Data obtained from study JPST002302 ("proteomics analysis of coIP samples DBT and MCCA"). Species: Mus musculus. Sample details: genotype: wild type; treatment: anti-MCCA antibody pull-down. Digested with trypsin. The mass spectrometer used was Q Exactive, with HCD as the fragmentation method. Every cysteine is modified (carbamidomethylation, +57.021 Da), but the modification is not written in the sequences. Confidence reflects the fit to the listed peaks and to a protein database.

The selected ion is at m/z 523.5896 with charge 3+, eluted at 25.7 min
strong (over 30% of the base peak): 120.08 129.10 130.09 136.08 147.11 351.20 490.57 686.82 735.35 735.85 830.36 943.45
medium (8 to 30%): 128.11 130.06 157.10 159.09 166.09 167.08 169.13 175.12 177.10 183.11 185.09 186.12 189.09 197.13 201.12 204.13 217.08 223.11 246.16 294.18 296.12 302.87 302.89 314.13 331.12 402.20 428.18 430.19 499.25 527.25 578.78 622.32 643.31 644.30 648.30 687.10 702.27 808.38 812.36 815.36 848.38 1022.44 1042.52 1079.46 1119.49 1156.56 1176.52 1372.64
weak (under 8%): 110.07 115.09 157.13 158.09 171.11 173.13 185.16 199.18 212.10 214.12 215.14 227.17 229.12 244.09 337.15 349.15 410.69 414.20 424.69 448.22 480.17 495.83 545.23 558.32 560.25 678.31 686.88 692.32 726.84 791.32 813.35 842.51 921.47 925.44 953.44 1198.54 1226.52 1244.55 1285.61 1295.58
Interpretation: VPSENVLGEVGDGFK with a sodium ion in place of a proton (+21.982 Da); the site is not settled
Match confidence: probable
Source protein: Very long-chain specific acyl-CoA dehydrogenase, mitochondrial (Acadvl, P50544); Measured neutral mass: 1567.747 Da
Assignments: 120.08 is imm. F, 129.10 is y1-H2O+, 130.09 is y1-NH3+, 147.11 is y1+, 157.10 is int. VG, 167.08 is int. PS-H2O, 169.13 is a2+, 171.11 is int. LG, 185.09 is int. PS, 186.12 is int. NV-CO, 189.09 is int. SE-CO, 197.13 is b2+, 201.12 is int. EV-CO, 214.12 is int. NV, 217.08 is int. SE, 229.12 is int. EV, 244.09 is int. EN, 294.18 is y2+, 296.12 is int. PSE-H2O, 314.13 is int. PSE, 331.12 is int. SEN, 351.20 is y3+, 428.18 is int. PSEN, 430.19 is int. SENV, 490.57 is y14+++, 499.25 is a5+, 527.25 is b5+, 545.23 is y5+, 578.78 is y11++, 643.31 is y12++, 644.30 is y6+, 678.31 is y13-NH3++, 686.82 is y13++, 726.84 is y14-NH3++, 735.35 is y14++, 735.85 is y14++ isotope, 812.36 is y8-H2O+, 813.35 is y8-NH3+, 830.36 is y8+, 925.44 is y9-H2O+, 943.45 is y9+, 1042.52 is y10+, 1156.56 is y11+, 1285.61 is y12+, 1372.64 is y13+